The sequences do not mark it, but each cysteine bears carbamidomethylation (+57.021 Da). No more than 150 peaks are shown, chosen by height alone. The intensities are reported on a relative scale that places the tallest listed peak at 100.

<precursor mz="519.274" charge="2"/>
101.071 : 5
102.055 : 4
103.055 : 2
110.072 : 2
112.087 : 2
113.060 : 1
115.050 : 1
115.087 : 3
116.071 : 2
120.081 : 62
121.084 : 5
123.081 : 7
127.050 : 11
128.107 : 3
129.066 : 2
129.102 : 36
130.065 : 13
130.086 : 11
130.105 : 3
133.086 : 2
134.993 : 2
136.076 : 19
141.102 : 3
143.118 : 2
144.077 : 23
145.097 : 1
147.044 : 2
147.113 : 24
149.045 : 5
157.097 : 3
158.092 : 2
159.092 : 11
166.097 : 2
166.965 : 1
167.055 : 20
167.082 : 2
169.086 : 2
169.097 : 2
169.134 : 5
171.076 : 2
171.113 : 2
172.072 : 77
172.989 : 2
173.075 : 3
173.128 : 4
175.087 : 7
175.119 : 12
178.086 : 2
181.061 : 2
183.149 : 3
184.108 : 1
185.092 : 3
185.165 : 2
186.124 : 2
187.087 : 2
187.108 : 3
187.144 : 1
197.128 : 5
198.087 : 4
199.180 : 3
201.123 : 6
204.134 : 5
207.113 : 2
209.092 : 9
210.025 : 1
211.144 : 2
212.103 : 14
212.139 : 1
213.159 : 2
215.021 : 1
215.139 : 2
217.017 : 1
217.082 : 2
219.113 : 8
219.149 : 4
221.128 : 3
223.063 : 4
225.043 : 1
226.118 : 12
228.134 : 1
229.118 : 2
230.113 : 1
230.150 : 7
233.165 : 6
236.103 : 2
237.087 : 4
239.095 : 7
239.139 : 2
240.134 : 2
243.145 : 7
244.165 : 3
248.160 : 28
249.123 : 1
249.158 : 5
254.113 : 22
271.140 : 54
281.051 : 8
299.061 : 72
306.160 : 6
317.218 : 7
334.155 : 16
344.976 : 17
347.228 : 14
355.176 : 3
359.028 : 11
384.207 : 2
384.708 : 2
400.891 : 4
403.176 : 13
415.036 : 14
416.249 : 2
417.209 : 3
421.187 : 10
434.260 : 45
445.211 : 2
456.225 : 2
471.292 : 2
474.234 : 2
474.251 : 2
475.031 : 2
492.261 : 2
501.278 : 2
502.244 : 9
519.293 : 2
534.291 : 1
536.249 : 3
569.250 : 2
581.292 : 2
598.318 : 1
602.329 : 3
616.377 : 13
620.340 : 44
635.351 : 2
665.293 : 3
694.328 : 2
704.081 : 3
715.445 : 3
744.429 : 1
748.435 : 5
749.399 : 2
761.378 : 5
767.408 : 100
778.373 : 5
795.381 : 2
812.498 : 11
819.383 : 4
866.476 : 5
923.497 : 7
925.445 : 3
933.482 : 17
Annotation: 120.081 immonium F, 121.084 immonium F 13C, 129.102 y1-H2O, 130.086 y1-NH3, 130.105 y1-H2O 13C, 144.077 a2, 147.113 y1, 157.097 internal GV, 159.092 immonium W, 169.097 internal SV-H2O, 172.072 b2, 173.075 b2 13C, 173.128 internal VT-CO, 187.108 internal SV, 201.123 internal VT, 230.150 y2-H2O, 243.145 a3, 248.160 y2, 254.113 b3-NH3, 271.140 b3, 306.160 internal FW-CO, 334.155 internal FW, 347.228 y3, 384.207 y6++, 403.176 internal FWS-H2O, 416.249 y4-H2O, 421.187 internal FWS, 434.260 y4, 474.234 internal WSVT, 602.329 y5-H2O, 620.340 y5, 749.399 y6-H2O, 767.408 y6, 866.476 y7, 923.497 y8
Likeliest peptide: NGVFWSVTK, 99%
Modifications: none
Theoretical neutral mass: 1036.5342 Da
Matched intensity: 55%
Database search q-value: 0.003
Termini: one end was not made by the enzyme

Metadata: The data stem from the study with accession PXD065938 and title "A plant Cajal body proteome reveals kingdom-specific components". The sample under study is from Nicotiana benthamiana. Sample conditions: material: leaf; extract: streptavidin-enriched biotinylated proteins; treatment: biotin labelling; method: Q Exactive HF, top7; pooled peak list. The peptides come from proteins digested with trypsin. Where isotope peaks gave a fragment's charge, it was converted to its singly charged m/z.